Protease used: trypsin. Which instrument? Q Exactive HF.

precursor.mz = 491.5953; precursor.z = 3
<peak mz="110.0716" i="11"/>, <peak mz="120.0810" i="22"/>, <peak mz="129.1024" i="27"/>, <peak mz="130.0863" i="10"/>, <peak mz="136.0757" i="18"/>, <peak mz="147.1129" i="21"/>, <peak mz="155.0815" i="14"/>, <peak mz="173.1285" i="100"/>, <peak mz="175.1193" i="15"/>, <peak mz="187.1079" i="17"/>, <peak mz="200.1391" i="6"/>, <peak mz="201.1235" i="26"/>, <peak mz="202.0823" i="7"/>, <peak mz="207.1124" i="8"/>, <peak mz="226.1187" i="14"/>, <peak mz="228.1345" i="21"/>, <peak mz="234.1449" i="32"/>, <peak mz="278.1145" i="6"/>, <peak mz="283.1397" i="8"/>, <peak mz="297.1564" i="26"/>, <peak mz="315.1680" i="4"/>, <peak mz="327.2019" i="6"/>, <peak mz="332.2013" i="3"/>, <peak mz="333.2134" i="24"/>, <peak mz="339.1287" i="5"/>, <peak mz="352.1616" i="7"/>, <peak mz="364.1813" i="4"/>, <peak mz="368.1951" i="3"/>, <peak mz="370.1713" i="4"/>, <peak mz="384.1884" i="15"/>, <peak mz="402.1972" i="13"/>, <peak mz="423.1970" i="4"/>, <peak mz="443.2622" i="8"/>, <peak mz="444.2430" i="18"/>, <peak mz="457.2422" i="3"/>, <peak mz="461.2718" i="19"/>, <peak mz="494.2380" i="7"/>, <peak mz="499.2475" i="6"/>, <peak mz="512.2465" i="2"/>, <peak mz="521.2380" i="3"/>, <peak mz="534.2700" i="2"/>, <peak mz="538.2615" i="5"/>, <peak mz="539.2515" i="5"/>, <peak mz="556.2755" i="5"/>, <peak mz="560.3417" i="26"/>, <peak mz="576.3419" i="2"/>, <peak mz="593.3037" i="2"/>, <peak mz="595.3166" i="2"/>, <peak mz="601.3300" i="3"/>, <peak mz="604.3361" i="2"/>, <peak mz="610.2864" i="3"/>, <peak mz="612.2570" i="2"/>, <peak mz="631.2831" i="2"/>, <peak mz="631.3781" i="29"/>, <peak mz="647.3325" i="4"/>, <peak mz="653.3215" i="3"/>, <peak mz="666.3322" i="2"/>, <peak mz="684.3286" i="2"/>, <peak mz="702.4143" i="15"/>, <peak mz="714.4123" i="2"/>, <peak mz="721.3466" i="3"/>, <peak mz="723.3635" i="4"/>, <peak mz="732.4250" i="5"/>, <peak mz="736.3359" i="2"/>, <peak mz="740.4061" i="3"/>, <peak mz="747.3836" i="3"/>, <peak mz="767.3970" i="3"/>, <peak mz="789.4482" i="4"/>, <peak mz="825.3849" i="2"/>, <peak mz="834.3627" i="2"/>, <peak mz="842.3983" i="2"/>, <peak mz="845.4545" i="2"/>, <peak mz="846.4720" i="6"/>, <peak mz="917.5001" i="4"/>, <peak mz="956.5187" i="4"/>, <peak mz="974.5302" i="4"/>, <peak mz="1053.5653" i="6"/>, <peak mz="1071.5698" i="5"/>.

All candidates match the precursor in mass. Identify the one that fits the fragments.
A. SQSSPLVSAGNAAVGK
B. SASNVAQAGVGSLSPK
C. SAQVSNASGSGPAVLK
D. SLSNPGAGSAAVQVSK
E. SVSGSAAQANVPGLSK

D
Matches among the b and y ions: 1 for A, 1 for B, 1 for C, 19 for D and 4 for E.

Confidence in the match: 0.99
Peak assignments: 147.1129 [y1], 234.1449 [y2], 333.2134 [y3], 461.2718 [y4], 560.3417 [y5], 631.3781 [y6], 702.4143 [y7], 789.4482 [y8], 846.4720 [y9], 917.5001 [y10], 974.5302 [y11], 1071.5698 [y12], 593.3037 [y13^2], 201.1235 [b2], 402.1972 [b4], 499.2475 [b5], 556.2755 [b6], 684.3286 [b8], 842.3983 [b10], 129.1024 [y1-H2O], 130.0863 [y1-NH3], 443.2622 [y4-H2O], 444.2430 [y4-NH3], 956.5187 [y11-H2O], 1053.5653 [y12-H2O], 384.1884 [b4-H2O], 538.2615 [b6-H2O], 539.2515 [b6-NH3], 610.2864 [b7-NH3], 666.3322 [b8-H2O], 825.3849 [b10-NH3], 173.1285 [a2], 155.0815 [PG internal], 187.1079 [VS internal], 200.1391 [VQ-CO internal], 202.0823 [SN internal], 226.1187 [PGA internal], 228.1345 [VQ internal], 283.1397 [PGAG internal], 297.1564 [LSN-H2O internal], 315.1680 [LSN internal], 327.2019 [VQV internal], 370.1713 [PGAGS internal]